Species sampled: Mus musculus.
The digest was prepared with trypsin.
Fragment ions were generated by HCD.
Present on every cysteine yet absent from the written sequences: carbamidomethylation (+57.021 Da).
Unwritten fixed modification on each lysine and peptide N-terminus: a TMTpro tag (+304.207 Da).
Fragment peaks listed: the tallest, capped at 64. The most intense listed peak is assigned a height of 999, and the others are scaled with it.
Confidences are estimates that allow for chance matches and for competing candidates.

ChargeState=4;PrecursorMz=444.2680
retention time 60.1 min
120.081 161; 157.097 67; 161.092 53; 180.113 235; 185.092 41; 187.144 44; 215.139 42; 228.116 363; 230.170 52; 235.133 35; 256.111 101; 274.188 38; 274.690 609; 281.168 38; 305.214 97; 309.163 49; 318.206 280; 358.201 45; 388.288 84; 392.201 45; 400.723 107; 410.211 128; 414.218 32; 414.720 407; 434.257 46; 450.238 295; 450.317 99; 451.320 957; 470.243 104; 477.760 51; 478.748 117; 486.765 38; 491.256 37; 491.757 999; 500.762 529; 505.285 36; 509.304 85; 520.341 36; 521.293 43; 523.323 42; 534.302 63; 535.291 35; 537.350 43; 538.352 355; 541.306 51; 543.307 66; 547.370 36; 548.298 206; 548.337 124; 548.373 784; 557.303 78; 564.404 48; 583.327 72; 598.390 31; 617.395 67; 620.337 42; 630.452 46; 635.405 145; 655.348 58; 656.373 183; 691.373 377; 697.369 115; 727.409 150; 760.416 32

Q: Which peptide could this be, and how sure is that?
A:
- EWAHATIIPK (confidence 99%)

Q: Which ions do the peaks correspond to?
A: 451.32: y1; 548.37: y2; 274.69: y2++; 434.26: b1; 620.34: b2; 691.37: b3; 414.72: b4++; 450.24: b5++; 500.76: b6++; 557.30: b7++; 491.76: b6-H2O++; 548.30: b7-H2O++; 187.14: internal TI-CO; 215.14: internal TI; 305.21: tag ion

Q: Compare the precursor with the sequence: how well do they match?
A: The expected m/z is 444.2681, making the error -0.3 ppm.

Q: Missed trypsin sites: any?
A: No missed sites.